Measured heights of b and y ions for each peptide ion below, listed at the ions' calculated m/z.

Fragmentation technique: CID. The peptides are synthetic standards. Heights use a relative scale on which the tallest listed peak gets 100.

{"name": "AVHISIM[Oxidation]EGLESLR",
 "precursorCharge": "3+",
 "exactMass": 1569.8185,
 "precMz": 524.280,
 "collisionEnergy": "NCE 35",
 "ions": {"171.11": [1, "b2"], "175.12": [3, "y1"], "188.12": [1, "y3++"], "211.13": [1, "b4++"], "252.64": [2, "y4++"], "288.20": [7, "y2"], "308.17": [2, "b3"], "309.18": [7, "y5++"], "311.19": [1, "b6++"], "337.70": [5, "y6++"], "375.24": [46, "y3"], "384.71": [40, "b7++"], "402.22": [7, "y7++"], "421.26": [4, "b4"], "449.23": [24, "b8++"], "475.73": [27, "y8++"], "477.74": [44, "b9++"], "504.28": [100, "y4"], "508.29": [4, "b5"], "532.28": [2, "y9++"], "534.28": [29, "b10++"], "575.79": [2, "y10++"], "598.80": [48, "b11++"], "617.36": [28, "y5"], "621.37": [13, "b6"], "632.33": [2, "y11++"], "642.32": [11, "b12++"], "674.38": [29, "y6"], "698.86": [2, "b13++"], "700.86": [2, "y12++"], "750.40": [1, "y13++"], "768.41": [11, "b7"], "803.43": [38, "y7"], "897.45": [7, "b8"], "950.46": [1, "y8"], "954.47": [22, "b9"], "1067.56": [2, "b10"], "1196.60": [1, "b11"], "1283.63": [1, "b12"]}}

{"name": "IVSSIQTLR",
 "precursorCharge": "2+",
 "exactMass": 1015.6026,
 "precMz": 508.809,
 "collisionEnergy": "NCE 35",
 "ions": {"175.12": [2, "y1"], "213.16": [34, "b2"], "259.16": [1, "y4++"], "288.20": [4, "y2"], "300.19": [5, "b3"], "315.70": [1, "y5++"], "359.22": [1, "y6++"], "387.22": [2, "b4"], "389.25": [9, "y3"], "402.73": [8, "y7++"], "452.27": [3, "y8++"], "500.31": [63, "b5"], "517.31": [22, "y4"], "628.37": [4, "b6"], "630.39": [7, "y5"], "717.43": [10, "y6"], "729.41": [2, "b7"], "804.46": [100, "y7"], "842.50": [2, "b8"], "903.53": [3, "y8"]}}

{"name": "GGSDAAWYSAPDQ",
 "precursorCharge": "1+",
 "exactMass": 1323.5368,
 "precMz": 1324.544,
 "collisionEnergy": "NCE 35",
 "ions": {"430.19": [2, "y4"], "459.18": [1, "b6"], "517.23": [2, "y5"], "645.26": [5, "b7"], "680.29": [19, "y6"], "808.33": [24, "b8"], "866.37": [18, "y7"], "895.36": [13, "b9"], "937.41": [2, "y8"], "966.40": [100, "b10"], "1008.44": [1, "y9"], "1063.45": [3, "b11"], "1178.47": [9, "b12"], "1210.50": [2, "y11"], "1267.52": [1, "y12"]}}